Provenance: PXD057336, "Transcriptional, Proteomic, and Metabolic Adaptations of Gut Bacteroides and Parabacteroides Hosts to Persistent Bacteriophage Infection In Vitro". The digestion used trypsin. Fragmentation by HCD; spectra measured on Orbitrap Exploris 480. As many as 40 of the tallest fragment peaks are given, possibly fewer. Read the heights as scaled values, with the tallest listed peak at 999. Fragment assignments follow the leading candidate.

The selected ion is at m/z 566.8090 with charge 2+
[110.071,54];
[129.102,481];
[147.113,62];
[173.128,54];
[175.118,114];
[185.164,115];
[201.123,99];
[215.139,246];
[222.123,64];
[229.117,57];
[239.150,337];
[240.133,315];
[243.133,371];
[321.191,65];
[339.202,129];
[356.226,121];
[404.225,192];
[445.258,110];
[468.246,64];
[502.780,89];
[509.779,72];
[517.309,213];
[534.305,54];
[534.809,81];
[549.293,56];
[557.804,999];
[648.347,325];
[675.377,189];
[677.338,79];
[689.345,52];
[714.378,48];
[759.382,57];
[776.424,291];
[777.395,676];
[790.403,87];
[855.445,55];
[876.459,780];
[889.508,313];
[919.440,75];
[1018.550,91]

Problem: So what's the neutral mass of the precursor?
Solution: First m/z − 1.00728, then × 2: 1131.603 Da.

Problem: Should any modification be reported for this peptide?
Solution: No, none.

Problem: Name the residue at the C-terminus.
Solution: That is arginine (R).

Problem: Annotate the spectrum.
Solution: y1 +R = 175.118, y4 +SAA = 404.225, y5 +L = 517.309, y6 +M = 648.347, y7 +E = 777.395, y8 +V = 876.459, y9(2+) +K = 502.780, b3 +QKV = 356.226, y7-H2O = 759.382, b2-H2O = 239.150, b2-NH3 = 240.133, b3-NH3 = 339.202, b4-NH3 = 468.246, prec-H2O(2+) = 557.804, internal LS-CO = 173.128, internal LS = 201.123, internal VE = 229.117

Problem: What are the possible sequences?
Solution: {"QKVEMLSAAR": "high"}